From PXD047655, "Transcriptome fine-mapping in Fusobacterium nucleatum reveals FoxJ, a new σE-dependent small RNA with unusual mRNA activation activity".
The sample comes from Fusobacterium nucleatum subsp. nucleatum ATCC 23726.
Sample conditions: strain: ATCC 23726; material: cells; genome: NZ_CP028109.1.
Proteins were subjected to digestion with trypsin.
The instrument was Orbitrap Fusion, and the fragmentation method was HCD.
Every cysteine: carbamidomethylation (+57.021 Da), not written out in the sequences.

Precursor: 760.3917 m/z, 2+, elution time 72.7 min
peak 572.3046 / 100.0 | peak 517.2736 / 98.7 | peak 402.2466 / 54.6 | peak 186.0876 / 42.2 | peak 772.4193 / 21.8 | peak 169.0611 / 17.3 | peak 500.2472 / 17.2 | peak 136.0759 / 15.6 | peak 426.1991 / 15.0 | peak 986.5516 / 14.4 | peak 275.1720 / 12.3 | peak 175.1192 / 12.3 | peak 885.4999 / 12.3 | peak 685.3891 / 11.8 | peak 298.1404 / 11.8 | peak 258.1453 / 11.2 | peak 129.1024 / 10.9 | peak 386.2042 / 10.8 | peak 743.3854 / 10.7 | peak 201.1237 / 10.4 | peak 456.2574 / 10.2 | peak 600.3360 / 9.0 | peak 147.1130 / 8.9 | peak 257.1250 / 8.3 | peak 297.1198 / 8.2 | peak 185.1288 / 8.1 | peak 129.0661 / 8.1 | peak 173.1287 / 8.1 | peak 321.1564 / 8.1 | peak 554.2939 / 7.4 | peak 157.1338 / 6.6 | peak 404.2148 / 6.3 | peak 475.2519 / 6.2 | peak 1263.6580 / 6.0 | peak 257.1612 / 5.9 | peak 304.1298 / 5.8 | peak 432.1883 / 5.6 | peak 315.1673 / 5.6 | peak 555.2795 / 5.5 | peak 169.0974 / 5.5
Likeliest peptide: GQAGGYTLSLPAEQK
Probability: 99%
Modifications: none
Chemical formula: C66H106N18O23
Backbone bonds with an ion: 11 of 14
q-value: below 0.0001
Protein match: ATP-dependent zinc metalloprotease FtsH (hflB, D5RDE4)
Location: 560-574
Taxon: Fusobacterium nucleatum
Observed mass: 1518.769 Da
Annotation:
mz,ion
129.0661,AG internal
129.1024,y(1)-H2O
136.0759,Y immonium
147.1130,y(1)
169.0611,b(2)-NH3
169.0974,PA internal
173.1287,LS-CO internal
186.0876,b(2)
201.1237,LS internal
257.1250,b(3)
257.1612,y(2)-H2O
258.1453,y(2)-NH3
275.1720,y(2)
297.1198,b(4)-NH3
298.1404,PAE internal
386.2042,y(3)-H2O
404.2148,y(3)
426.1991,PAEQ internal
475.2519,y(4)
554.2939,y(5)-H2O
555.2795,y(5)-NH3
572.3046,y(5)
685.3891,y(6)
772.4193,y(7)
885.4999,y(8)
986.5516,y(9)
1263.6580,y(12)